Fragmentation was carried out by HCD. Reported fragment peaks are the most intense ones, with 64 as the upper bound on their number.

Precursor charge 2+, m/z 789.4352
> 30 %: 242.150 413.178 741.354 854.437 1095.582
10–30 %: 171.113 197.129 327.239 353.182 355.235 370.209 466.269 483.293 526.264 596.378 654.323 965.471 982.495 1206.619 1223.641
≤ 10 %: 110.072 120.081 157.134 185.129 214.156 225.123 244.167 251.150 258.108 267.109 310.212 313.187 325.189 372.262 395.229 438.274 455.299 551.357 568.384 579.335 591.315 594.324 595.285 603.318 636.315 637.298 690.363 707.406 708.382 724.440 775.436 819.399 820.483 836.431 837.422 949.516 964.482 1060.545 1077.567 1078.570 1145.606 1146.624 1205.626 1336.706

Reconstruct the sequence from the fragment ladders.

The precursor, m/z 789.4352 with charge state 2+, has neutral mass 1576.856 Da.

y ladder from the C-terminus, baseline water + proton = 19.018:
y ion 413.178: +394.160 = residues not identified by this step
y ion 526.264: +113.086 = L/I
y ion 654.323: +128.059 = Q
y ion 741.354: +87.031 = S
y ion 854.437: +113.083 = L/I
y ion 982.495: +128.058 = Q
y ion 1095.582: +113.087 = L/I
y ion 1223.641: +128.059 = Q
From the final y ion to the whole peptide (MH+): 354.22 = residues not identified by this step

b ladder, starting at 1.007 for a proton, read from the N-terminus:
b2 171.113: +170.106 = maybe A + V, or G + L/I; order not shown
b3 242.150: +71.037 = A
b4 355.235: +113.085 = L/I
b5 483.293: +128.058 = Q
b6 596.378: +113.085 = L/I
b7 724.440: +128.062 = Q

Reading, N- to C-terminus: {170.106}ALQLQLSQL{394.160} (unresolved stretches are given as masses). L stands for leucine or isoleucine, which have the same mass.

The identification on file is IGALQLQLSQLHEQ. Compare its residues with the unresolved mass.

170.106 Da is IG, whose residues add up to 170.106.
394.160 Da is HEQ, whose residues add up to 394.160.
Its calculated mass is 1576.857 Da, and the precursor gives 1576.856.

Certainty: very high, 99%
Annotation: y3 +HEQ at 413.18 | y4 +L at 526.26 | y5 +Q at 654.32 | y6 +S at 741.35 | y7 +L at 854.44 | y8 +Q at 982.50 | y9 +L at 1095.58 | y10 +Q at 1223.64 | b2 +IG at 171.11 | b3 +A at 242.15 | b4 +L at 355.24 | b5 +Q at 483.29 | b6 +L at 596.38 | b7 +Q at 724.44 | y2-H2O at 258.11 | y5-H2O at 636.32 | y5-NH3 at 637.30 | y7-H2O at 836.43 | y8-H2O at 964.48 | y8-NH3 at 965.47 | y9-H2O at 1077.57 | y10-H2O at 1205.63 | y10-NH3 at 1206.62 | y10-H2O 2+ at 603.32 | b5-NH3 at 466.27 | b7-NH3 at 707.41 | a3 at 214.16 | a4 at 327.24 | a5 at 455.30 | a6 at 568.38 | int AL-CO at 157.13 | int AL at 185.13 | int LH at 251.15 | int HE at 267.11 | int ALQ at 313.19 | int QLQ at 370.21 | immonium H at 110.07 | y9-H2O 13C at 1078.57